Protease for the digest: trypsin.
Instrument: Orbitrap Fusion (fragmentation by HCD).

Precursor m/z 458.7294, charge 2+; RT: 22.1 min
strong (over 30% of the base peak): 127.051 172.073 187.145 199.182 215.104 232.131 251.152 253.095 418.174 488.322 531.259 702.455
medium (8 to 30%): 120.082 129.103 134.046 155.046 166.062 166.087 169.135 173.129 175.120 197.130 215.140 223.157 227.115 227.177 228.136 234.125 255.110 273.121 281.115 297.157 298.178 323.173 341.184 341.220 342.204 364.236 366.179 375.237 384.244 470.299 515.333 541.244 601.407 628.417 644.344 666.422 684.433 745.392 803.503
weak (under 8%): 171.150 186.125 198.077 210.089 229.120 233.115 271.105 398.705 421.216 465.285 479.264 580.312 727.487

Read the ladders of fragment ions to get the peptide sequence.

A precursor at m/z 458.7294 with charge 2+ means a neutral mass of 915.444 Da.

y series | from C-terminus | start H2O + H+ (19.018):
y1 166.087: +147.069 = F
y2 281.115: +115.028 = D
y3 418.174: +137.059 = H
y4 531.259: +113.085 = L/I
y5 644.344: +113.085 = L/I
y6 745.392: +101.048 = T
Going from the last y ion to the whole peptide (MH+): 171.06 = a gap (could be G + N, in either order)

b series, N-terminal end first, starting from the mass of a proton (1.007):
b2 172.073: +171.066 = a gap (could be G + N, in either order)
b3 273.121: +101.048 = T

Result: [171.066 Da]TLLHDF, incomplete where a mass is shown. Each L may be isoleucine.

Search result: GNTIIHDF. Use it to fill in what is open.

The gap of 171.066 is GN, calculated 171.064.
Whole peptide: calculated 915.445 Da, measured 915.444.

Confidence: high, 99%
Peak labels: {"y3+": 418.174, "y4+": 531.259, "b2+": 172.073, "int. IHD": 366.179, "b3-H2O+": 255.110, "b2-NH3+": 155.046, "imm. F": 120.082, "y5+": 644.344, "b3+": 273.121, "int. IIH": 364.236, "y6+": 745.392, "y1+": 166.087, "y2+": 281.115, "int. IIHD": 479.264, "y7-H2O++": 421.216, "int. TIIH": 465.285}